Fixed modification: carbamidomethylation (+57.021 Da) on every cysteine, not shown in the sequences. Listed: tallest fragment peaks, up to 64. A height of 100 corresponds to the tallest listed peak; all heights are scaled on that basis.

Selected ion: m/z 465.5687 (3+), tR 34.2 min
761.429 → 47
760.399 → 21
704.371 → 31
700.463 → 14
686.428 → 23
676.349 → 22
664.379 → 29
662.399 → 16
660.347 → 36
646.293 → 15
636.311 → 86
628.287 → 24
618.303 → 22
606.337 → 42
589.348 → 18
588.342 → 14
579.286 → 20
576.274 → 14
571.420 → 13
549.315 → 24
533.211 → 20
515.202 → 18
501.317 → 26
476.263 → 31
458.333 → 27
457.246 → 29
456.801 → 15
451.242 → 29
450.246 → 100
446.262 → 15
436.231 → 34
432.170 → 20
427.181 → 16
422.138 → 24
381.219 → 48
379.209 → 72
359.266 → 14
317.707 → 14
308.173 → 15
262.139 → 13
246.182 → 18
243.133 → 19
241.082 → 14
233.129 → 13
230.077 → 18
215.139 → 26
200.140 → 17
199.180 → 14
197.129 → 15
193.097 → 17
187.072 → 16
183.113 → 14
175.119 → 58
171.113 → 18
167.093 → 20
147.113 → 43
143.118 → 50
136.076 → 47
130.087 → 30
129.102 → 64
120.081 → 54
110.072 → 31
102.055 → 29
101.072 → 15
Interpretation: MYHTLLGEAGFR
Certainty: almost certain
Modified residues: none
Elemental formula: C63H95N17O17S
Theoretical neutral mass: 1393.6813 Da
Precursor mass error: +2.2 ppm
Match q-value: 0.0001
From protein: Putative aminopeptidase N (TGGT1_224350A, S7WBR7)
Protein positions: 928-939
Protein's organism: Toxoplasma gondii
Peak annotations: 102.055 = Imm-E, 110.072 = Imm-H, 120.081 = Imm-F, 136.076 = Imm-Y, 175.119 = y1, 379.209 = y3, 432.170 = b3, 450.246 = y4, 515.202 = b4-H2O, 579.286 = y5, 618.303 = y6-H2O, 628.287 = b5-H2O, 636.311 = y6

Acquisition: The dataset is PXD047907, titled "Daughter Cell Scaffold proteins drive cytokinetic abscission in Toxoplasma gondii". Species: Toxoplasma gondii GT1. Sample conditions: material: tachyzoites. The enzyme used for digestion was trypsin. The instrument used was Q Exactive.